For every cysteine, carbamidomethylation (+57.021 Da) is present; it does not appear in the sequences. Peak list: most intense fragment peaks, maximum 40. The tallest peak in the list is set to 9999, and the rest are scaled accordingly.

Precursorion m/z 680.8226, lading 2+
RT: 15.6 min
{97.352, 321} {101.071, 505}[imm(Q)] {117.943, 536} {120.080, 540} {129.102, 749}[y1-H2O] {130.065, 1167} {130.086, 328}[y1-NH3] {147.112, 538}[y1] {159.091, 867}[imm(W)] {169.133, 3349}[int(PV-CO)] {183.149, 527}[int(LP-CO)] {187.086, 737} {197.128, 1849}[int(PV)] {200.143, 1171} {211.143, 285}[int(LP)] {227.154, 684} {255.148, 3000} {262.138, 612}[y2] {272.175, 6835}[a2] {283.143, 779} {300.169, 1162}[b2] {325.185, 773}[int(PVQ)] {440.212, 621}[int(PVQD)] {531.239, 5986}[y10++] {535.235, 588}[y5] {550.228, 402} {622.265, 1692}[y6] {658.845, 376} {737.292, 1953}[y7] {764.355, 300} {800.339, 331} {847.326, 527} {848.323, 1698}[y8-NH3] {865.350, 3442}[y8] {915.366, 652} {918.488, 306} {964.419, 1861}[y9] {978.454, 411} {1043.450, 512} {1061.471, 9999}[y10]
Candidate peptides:
#1 WLPVQDSGSEDK - 0.99
Modified residues: none; Molecular formula: C59H89N15O22; Precursor error: -0.0 ppm; Share of listed intensity explained: 78%; Source protein: Signal peptidase complex subunit 1 (SPCS1, P83362); Observed mass: 1359.631 Da; Residues the ladder does not order: W1-L2, G8-E10

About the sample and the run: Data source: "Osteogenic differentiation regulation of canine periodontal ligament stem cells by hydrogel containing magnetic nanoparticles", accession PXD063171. Source organism: Canis lupus lupus. Conditions of this sample: material: periodontal ligament stem cells. The peptides come from proteins digested with trypsin. Data were collected on Q Exactive.